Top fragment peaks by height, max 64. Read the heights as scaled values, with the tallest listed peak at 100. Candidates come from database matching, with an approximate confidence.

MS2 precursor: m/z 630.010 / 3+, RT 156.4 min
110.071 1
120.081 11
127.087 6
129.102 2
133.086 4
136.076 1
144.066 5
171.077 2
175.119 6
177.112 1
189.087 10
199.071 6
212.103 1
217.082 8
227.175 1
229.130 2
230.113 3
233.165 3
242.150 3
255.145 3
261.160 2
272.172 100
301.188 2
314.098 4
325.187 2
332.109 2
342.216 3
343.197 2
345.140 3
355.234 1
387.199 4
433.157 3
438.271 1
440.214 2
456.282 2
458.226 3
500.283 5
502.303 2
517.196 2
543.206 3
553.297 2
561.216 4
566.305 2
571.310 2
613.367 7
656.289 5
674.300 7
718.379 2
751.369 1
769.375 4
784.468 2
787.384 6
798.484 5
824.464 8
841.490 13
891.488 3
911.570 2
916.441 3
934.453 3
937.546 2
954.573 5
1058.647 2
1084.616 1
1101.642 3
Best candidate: DTDTGALLFIGK[Carbamyl]ILDPR, 90%
Elemental formula: C84H138N22O27
Bonds covered: 14 of 16
Order not fixed by the main ion series: D1-T2, G5-A6
Assigned peaks: y2 272.172; y7 841.490; imm(F) 120.081; a2 189.087; b2 217.082; y7-NH3 824.464; y5 613.367; b7 674.300; y1 175.119; b2-H2O 199.071; b8 787.384; y4 500.283; y8 954.573; b7-H2O 656.289; b6 561.216; y3 387.199; b3-H2O 314.098; b8-H2O 769.375; y9 1101.642; internal-DTGA 345.140; b9 934.453; internal-IGK[Carbamyl] 342.216; internal-LF-CO 233.165; internal-GAL 242.150; y2-NH3 255.145; b6-H2O 543.206; b9-H2O 916.441; b4 433.157; internal-TGA 230.113; internal-GK[Carbamyl] 229.130; b3 332.109; internal-LF 261.160; internal-TGAL 343.197; y6 784.468; y8-NH3 937.546; y9-NH3 1084.616; internal-GALL 355.234; internal-LL 227.175; internal-TGA-H2O 212.103

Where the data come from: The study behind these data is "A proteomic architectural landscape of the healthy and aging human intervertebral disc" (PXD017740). The origin of the sample is Homo sapiens. Recorded for this sample: material: intervertebral disc; extract: 4M guanidine hydrochloride extract, tryptic peptides; fraction: high pH reversed-phase fraction 2. Digestion protease: trypsin. Spectra from Orbitrap Fusion Lumos, fragmentation method HCD.